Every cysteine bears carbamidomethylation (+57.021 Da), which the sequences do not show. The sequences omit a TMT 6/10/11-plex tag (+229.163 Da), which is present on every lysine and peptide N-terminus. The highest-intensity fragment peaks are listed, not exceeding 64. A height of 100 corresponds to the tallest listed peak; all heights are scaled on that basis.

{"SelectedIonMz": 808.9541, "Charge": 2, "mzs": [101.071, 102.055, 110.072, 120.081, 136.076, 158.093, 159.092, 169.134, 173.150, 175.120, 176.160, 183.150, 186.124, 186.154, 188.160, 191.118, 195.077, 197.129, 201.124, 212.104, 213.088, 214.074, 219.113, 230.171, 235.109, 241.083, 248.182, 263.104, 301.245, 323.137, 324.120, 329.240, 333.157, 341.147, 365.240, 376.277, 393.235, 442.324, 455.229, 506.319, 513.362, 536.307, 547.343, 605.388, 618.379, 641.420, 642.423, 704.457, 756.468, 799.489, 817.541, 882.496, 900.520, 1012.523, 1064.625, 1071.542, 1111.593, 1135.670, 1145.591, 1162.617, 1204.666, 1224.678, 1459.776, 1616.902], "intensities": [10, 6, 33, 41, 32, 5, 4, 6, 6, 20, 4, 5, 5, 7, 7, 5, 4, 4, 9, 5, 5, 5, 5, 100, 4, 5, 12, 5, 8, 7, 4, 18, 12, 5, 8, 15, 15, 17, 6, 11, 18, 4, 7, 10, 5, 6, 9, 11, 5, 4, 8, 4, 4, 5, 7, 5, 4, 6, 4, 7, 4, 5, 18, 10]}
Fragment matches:
175.120 y1 +R
1012.523 y8
1111.593 y9 +V
1224.678 y10 +L
393.235 b1 +Y
506.319 b2 +L
605.388 b3 +V
704.457 b4 +V
817.541 b5 +L
158.093 y1-NH3
365.240 a1
1616.902 prec
136.076 Y immonium
230.171 cleaved tag
Best hit: YLVVLYYNANR [near certain]
Formula: C74[13C]4H118N17[15N]O19
Calculated mass: 1615.8925 Da
Precursor mass error: +0.7 ppm
Cleavages seen: 6 of 10
Species: Homo sapiens

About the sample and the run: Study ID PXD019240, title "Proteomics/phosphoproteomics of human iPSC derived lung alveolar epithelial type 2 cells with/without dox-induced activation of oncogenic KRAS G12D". Sample origin: Homo sapiens. Sample conditions: strain: iPSC line with NKX2-1 GFP and SFTPC tdTomato reporters; material: iPSC-derived alveolar epithelial type 2 cells; genotype: doxycycline-inducible KRAS G12D in AAVS1; extract: whole proteome; tmt mix: doxycycline vs vehicle. For digestion, trypsin was used. Acquisition instrument: Q Exactive HF-X. Peaks come from MaxQuant's processed lists, in which most multiply charged fragments are given as 1+.